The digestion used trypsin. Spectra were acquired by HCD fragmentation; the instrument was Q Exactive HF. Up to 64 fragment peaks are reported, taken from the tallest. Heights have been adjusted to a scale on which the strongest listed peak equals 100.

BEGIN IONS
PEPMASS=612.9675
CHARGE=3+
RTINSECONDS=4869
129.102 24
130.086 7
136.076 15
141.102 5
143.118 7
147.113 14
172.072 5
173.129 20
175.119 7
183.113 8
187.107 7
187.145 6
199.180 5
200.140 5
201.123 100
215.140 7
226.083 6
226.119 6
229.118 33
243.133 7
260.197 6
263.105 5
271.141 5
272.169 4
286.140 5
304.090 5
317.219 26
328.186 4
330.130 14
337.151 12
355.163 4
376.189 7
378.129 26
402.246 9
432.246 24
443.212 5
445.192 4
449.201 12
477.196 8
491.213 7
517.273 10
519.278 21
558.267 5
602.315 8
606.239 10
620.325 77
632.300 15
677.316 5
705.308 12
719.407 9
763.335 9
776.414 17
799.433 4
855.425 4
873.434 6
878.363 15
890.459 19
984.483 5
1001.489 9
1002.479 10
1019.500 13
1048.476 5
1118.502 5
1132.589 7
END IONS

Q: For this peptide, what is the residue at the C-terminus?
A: That is lysine (K).

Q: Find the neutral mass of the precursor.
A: Evaluating 3 × (m/z − 1.00728) gives 1835.881 Da.

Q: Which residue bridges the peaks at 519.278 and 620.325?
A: For a gap of 101.047, the match is threonine (T), with residue mass 101.048.

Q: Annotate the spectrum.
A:
129.102 y1-H2O+
130.086 y1-NH3+
147.113 y1+
172.072 internal NG
201.123 a2+
215.140 internal IE-CO
229.118 b2+
243.133 internal IE
260.197 y2+
263.105 internal FD
271.141 internal NGV
286.140 internal N[Deamidated]GL
317.219 y3+
328.186 internal DVI
330.130 internal DDV
376.189 b3+
378.129 internal FDD
432.246 y4+
443.212 internal DDVI
477.196 internal FDDV
491.213 b4+
519.278 y5+
602.315 y6-H2O+
606.239 b5+
620.325 y6+
677.316 a6+
705.308 b6+
776.414 y8+
873.434 y9-NH3+
890.459 y9+
1001.489 y10-H2O+
1002.479 y10-NH3+
1019.500 y10+
1118.502 b10+
1132.589 y11+

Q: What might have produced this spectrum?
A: DLFDDVIENGVTSN[Deamidated]GLK
Reliability: 0.99
Competing matches: -

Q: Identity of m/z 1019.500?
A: Assignment for m/z 1019.500: y10+, i.e. the last 10 residues (ENGVTSNGLK), charge 1+.

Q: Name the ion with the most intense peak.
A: m/z 201.123 is a2+: the first 2 residues (DL), charge 1+, minus CO.